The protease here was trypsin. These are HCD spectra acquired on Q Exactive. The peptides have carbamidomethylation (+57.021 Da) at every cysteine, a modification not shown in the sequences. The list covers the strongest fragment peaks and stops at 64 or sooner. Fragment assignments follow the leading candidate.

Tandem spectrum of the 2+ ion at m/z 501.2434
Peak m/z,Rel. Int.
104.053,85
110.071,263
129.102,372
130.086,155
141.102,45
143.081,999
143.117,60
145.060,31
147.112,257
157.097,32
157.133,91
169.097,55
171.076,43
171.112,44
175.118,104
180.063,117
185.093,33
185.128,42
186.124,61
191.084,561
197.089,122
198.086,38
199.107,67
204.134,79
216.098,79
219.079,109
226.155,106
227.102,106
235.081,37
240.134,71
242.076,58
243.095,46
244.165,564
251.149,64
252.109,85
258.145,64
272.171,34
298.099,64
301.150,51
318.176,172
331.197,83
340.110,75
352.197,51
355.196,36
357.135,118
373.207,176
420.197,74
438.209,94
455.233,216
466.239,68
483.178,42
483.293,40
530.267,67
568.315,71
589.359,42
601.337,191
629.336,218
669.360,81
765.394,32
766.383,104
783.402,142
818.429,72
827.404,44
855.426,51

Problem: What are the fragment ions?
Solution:
m/z 147.112: y1 +K
m/z 204.134: y2 +G
m/z 318.176: y3 +N
m/z 455.233: y4 +H
m/z 568.315: y5 +I
m/z 669.360: y6 +T
m/z 783.402: y7 +N
m/z 219.079: b2 +SM
m/z 129.102: y1-H2O
m/z 130.086: y1-NH3
m/z 186.124: y2-H2O
m/z 301.150: y3-NH3
m/z 438.209: y4-NH3
m/z 765.394: y7-H2O
m/z 766.383: y7-NH3
m/z 191.084: a2
m/z 352.197: internal-TIH
m/z 466.239: internal-NTIH
m/z 104.053: M immonium
m/z 110.071: H immonium

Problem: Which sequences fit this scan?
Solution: SMNTIHNGK
Confidence in the match: 99%

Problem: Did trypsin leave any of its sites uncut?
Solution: It has none.